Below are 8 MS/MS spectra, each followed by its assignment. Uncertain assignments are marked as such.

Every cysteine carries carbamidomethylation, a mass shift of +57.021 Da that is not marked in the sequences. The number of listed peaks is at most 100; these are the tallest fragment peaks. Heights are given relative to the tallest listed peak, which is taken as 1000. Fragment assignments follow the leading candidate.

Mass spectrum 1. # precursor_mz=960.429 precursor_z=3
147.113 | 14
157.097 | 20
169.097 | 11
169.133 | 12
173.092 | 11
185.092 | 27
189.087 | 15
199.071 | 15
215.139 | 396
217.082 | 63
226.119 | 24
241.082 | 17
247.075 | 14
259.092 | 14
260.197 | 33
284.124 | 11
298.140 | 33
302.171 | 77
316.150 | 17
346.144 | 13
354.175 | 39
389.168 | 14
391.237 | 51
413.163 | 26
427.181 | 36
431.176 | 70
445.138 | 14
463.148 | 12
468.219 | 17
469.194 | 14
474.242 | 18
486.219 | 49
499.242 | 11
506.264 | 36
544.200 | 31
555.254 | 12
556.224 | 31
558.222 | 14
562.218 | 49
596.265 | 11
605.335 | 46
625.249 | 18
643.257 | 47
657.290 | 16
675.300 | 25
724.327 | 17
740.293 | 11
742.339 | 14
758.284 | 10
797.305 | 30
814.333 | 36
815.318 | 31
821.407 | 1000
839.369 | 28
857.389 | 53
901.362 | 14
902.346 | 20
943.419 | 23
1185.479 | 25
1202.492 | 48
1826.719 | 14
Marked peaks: 147.113 = y_1+; 815.318 = b_13++; 901.362 = b_15++; 284.124 = b_3-CH4SO+; 173.092 = a_2+
Sequence: AEM[Oxidation]EEMRDSYLEEDGYQLQ[Deamidated]ELRK
Probability: 15%
Alternatives: AEM[Oxidation]EEMRDSYLEEDGYQLQELRK as its M+1 isotope (15%); AEM[Oxidation]EEMRDSYLEEDGYQ[Deamidated]LQELRK (10%); EESM[Oxidation]NTFGSFFLRHCVTMNTPTEK (10%); other (50%)

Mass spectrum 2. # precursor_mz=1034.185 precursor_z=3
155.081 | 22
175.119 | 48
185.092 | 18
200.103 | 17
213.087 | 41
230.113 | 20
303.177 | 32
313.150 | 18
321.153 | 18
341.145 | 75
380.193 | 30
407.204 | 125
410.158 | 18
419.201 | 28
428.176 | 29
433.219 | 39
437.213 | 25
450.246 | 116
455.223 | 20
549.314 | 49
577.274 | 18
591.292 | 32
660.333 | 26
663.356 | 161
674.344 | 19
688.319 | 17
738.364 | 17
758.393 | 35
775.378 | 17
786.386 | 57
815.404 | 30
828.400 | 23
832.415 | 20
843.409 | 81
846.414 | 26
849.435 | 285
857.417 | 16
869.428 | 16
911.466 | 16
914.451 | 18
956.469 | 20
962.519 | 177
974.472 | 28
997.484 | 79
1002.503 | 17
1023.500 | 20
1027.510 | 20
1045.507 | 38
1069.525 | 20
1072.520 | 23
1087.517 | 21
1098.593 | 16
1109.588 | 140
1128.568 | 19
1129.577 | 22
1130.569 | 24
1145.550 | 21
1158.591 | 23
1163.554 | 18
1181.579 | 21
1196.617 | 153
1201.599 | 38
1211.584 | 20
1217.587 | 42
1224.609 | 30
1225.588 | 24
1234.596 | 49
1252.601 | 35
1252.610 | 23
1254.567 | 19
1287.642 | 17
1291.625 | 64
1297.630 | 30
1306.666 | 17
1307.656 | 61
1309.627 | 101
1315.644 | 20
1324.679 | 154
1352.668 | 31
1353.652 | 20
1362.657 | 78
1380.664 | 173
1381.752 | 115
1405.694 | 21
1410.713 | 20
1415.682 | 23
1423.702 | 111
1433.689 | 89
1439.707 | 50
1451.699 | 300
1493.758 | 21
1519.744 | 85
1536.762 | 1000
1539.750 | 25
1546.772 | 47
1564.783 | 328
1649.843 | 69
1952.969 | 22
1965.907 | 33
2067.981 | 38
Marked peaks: 175.119 = y_1+; 303.177 = y_2+; 450.246 = y_3+; 549.314 = y_4+; 663.356 = y_5+; 849.435 = y_6+; 962.519 = y_7+; 1109.588 = y_8+; 1196.617 = y_9+; 1324.679 = y_10+; 1439.707 = y_11+; 1536.762 = y_12+; 1649.843 = y_13+; 1129.577 = y_21++; 407.204 = b_3+; 786.386 = b_8+; 843.409 = b_9+; 997.484 = b_11+; 1181.579 = b_13+; 591.292 = b_13++; 1252.610 = b_14+; 1309.627 = b_15+; 1380.664 = b_16+; 1451.699 = b_17+; 1564.783 = b_18+; 433.219 = y_3-NH3+; 832.415 = y_6-NH3+; 1306.666 = y_10-H2O+; 1307.656 = y_10-NH3+; 1519.744 = y_12-NH3+; 321.153 = b_6-NH3++; 1163.554 = b_13-H2O+; 1234.596 = b_14-H2O+; 1291.625 = b_15-H2O+; 1362.657 = b_16-H2O+; 1433.689 = b_17-H2O+; 1546.772 = b_18-H2O+; 758.393 = a_8+; 1224.609 = a_14+; 1352.668 = a_16+; 1423.702 = a_17+; 155.081 = internal-PG; 185.092 = internal-PS; 200.103 = internal-AGA; 213.087 = internal-PD; 313.150 = internal-GPSA; 341.145 = internal-PDQ; 380.193 = internal-PGPGA; 428.176 = internal-PDQS; 437.213 = internal-PGPGAG; 455.223 = internal-PSAGAA
Sequence: SYRPGPGAGPGPSAGAALPDQSFLWNVFQR
Probability: 99%
Chemical formula: C141H206N40O40 | Monoisotopic mass: 3099.5315 Da | Backbone bonds with an ion: 21 of 29 | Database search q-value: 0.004 | Cleavage: one end was not made by the enzyme | Order taken from the database: S1-R3, P4-A8, P10-G11, P12-S13

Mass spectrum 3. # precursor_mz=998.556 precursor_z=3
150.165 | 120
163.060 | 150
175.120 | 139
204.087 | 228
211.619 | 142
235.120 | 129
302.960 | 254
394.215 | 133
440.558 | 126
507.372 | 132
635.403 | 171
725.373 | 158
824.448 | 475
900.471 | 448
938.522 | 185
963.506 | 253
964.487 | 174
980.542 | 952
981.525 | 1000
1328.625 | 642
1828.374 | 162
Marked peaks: 963.506 = y_9+; 725.373 = b_6+; 824.448 = b_7+
Sequence: RHRSSTVTVLLLNPVEVQAEFLAVADK as its M+1 isotope
Probability: 50%
Alternatives: RHRSSTVTVLLLN[Deamidated]PVEVQAEFLAVADK (5%); other (45%)

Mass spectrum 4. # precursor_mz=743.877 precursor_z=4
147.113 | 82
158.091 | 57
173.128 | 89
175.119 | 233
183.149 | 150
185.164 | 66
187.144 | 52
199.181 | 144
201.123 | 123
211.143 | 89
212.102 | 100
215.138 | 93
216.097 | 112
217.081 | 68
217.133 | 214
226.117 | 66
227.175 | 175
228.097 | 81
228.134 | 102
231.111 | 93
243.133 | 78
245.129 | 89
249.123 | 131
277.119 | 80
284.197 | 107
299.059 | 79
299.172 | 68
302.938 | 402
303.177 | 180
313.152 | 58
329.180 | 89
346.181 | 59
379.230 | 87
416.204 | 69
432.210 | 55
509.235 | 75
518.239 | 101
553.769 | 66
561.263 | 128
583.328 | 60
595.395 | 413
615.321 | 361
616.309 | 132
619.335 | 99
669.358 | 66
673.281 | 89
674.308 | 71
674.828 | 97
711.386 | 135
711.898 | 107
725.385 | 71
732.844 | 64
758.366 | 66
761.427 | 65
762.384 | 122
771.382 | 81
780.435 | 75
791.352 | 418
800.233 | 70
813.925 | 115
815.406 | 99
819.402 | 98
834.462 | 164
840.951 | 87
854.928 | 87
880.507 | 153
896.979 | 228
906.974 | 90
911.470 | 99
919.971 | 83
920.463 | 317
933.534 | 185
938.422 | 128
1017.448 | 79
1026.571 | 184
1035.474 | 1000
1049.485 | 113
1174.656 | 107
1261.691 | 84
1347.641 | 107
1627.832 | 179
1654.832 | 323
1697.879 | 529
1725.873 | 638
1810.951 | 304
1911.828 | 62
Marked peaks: 175.119 = y_1+; 303.177 = y_2+; 561.263 = y_4+; 791.352 = y_6+; 938.422 = y_7+; 1035.474 = y_8+; 518.239 = y_8++; 277.119 = b_2+; 1347.641 = b_11+; 1654.832 = b_14+; 1725.873 = b_15+; 158.091 = y_1-NH3+; 673.281 = y_5-NH3+; 509.235 = y_8-H2O++; 249.123 = a_2+; 1697.879 = a_15+; 284.197 = internal-ALV
Sequence: EFLPILQEEPLPPLALVPFTEEEQR and a calcium ion in place of two protons (+37.947 Da), position not fixed by the fragments
Probability: 40%
Alternatives: other (60%)

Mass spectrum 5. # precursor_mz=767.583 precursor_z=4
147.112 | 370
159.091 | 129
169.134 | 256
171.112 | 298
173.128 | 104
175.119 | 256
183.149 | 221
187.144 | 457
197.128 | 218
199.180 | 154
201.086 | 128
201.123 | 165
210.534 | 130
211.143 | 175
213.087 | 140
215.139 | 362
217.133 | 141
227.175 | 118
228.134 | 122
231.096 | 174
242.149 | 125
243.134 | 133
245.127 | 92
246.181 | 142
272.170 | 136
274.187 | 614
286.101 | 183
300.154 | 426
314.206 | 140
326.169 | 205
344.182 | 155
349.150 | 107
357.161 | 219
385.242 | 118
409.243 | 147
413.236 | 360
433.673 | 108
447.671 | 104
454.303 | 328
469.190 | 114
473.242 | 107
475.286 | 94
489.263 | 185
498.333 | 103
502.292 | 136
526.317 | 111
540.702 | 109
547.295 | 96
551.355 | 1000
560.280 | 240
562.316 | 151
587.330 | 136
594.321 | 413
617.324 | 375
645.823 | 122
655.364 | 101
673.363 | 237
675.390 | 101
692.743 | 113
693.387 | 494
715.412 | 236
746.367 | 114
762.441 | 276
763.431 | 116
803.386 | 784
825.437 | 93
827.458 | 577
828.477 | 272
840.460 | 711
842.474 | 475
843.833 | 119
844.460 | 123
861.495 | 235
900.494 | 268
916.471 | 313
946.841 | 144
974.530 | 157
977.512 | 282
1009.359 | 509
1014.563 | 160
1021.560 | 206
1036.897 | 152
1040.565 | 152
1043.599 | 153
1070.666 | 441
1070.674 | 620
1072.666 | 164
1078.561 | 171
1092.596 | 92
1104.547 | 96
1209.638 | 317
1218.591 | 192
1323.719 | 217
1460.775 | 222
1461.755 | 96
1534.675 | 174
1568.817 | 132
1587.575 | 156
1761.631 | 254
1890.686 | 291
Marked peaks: 147.112 = y_1+; 246.181 = y_2+; 409.243 = y_3+; 594.321 = y_5+; 693.387 = y_6+; 840.460 = y_7+; 977.512 = y_8+; 489.263 = y_8++; 1078.561 = y_9+; 1009.359 = b_9+; 1761.631 = b_16+; 1890.686 = b_17+; 286.101 = b_3-H2O+
Sequence: DSTPVCPVDASGCFTEEVTHFVGQYVK with a calcium ion in place of two protons (+37.947 Da); the site is not settled
Probability: 40%
Alternatives: other (60%)

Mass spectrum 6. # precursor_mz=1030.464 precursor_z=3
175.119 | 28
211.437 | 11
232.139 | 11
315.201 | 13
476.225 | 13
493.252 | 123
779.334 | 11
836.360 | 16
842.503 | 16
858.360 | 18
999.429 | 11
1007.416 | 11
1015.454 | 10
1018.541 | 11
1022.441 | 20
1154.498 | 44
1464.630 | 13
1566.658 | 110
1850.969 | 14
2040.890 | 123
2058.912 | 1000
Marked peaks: no assignments
Sequence: unknown

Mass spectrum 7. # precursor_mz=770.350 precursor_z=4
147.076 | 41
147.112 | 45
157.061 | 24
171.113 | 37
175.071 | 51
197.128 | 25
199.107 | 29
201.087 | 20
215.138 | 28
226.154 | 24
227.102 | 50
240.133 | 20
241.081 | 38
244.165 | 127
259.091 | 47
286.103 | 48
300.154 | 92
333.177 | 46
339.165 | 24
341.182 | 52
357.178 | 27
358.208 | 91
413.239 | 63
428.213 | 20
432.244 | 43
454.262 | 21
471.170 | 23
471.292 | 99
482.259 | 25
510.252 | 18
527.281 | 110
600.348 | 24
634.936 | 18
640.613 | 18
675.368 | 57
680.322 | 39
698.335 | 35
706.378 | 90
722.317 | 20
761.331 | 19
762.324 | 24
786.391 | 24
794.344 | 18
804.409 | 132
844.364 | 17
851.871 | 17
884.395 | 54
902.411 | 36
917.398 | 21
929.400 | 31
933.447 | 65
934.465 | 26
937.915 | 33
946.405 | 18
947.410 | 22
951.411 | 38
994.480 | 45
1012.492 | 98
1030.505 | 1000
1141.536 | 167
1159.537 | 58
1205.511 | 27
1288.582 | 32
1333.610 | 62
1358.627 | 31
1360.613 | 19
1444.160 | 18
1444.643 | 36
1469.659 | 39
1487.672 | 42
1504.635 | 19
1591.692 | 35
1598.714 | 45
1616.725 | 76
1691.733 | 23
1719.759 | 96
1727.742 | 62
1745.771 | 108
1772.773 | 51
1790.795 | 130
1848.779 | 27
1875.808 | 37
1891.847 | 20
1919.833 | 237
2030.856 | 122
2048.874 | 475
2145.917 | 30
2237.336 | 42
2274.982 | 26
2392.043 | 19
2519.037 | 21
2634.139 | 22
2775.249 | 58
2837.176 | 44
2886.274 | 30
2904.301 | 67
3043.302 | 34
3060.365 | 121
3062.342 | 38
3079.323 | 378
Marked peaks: no assignments
Sequence: none found

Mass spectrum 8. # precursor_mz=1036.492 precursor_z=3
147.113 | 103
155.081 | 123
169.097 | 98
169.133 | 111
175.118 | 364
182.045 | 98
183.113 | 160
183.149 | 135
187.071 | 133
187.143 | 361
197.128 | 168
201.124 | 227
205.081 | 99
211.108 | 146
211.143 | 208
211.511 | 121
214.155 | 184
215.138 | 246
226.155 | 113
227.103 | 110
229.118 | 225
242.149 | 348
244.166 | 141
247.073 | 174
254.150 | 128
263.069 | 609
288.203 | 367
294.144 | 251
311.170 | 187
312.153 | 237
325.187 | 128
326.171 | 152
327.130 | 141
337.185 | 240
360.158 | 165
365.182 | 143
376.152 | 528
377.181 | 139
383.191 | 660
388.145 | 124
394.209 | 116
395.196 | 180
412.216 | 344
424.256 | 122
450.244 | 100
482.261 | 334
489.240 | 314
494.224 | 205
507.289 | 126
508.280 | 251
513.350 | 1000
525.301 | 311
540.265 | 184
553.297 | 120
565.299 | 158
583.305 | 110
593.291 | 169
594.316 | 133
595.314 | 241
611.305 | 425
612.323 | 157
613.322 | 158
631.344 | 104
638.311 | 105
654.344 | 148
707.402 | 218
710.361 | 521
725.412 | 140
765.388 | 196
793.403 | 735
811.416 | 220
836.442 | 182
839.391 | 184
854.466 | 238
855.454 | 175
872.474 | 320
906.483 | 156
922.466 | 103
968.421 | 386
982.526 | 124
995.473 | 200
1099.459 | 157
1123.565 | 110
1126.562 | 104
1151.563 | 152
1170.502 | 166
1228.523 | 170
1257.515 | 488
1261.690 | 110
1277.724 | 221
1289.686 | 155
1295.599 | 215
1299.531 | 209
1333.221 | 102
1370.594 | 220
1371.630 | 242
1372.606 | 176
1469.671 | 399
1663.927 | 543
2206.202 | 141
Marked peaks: 175.118 = y_1+; 288.203 = y_2+; 968.421 = y_8+; 1228.523 = y_10+; 1299.531 = y_11+; 1123.565 = y_20++; 312.153 = b_3+; 1370.594 = b_13+; 1295.599 = y_23-H2O++; 294.144 = b_3-H2O+
Sequence: DVPEGM[Oxidation]QSLAPNDLPLLAMEYCQGGDLR as its M+2 isotope
Probability: 35%
Alternatives: other (65%)

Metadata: The sample derives from Cricetulus griseus. Membrane fractions solubilised with amphipol A8-35, reduced with DTT, alkylated with iodoacetamide, trypsin digested; label-free nano LC-MS/MS (uPAC column, Ultimate 3000) on a Q Exactive HF, HCD fragmentation, processed with MaxQuant. Enzyme: trypsin. Spectrometer: Q Exactive HF. Fragments with a clear isotope pattern were recalculated as singly charged ions.